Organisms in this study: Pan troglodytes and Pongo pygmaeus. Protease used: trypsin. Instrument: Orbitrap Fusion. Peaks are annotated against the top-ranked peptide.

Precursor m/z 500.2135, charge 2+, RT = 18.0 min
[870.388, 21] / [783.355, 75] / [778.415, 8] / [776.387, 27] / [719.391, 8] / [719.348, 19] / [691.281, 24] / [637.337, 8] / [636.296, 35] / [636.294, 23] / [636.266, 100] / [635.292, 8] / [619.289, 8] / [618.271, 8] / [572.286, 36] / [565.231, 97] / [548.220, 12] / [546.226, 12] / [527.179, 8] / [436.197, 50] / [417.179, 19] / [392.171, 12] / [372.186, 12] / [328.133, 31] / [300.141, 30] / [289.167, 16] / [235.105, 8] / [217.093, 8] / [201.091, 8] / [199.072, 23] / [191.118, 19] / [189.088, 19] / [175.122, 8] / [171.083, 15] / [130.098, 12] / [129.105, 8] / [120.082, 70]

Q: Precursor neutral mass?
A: Multiplying (m/z − 1.00728) by 2 gives a neutral mass of 998.412 Da.

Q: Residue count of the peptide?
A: Residue count: 8.

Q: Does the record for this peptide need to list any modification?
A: Yes. The peptide carries the following: oxidation on M6.

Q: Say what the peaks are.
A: 636.266 -> y5, 565.231 -> y4, 783.355 -> y6, 120.082 -> imm(F), 436.197 -> y3, 572.286 -> y5-CH4SO, 199.072 -> b2-H2O, 870.388 -> y7, 719.348 -> y6-CH4SO, 189.088 -> a2, 417.179 -> b4-H2O, 289.167 -> y2, 392.171 -> y6^2, 546.226 -> b5-H2O, 548.220 -> y4-NH3, 175.122 -> y1, 618.271 -> y5-H2O

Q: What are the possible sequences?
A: ESFAEM[+15.9949]NR [almost certain]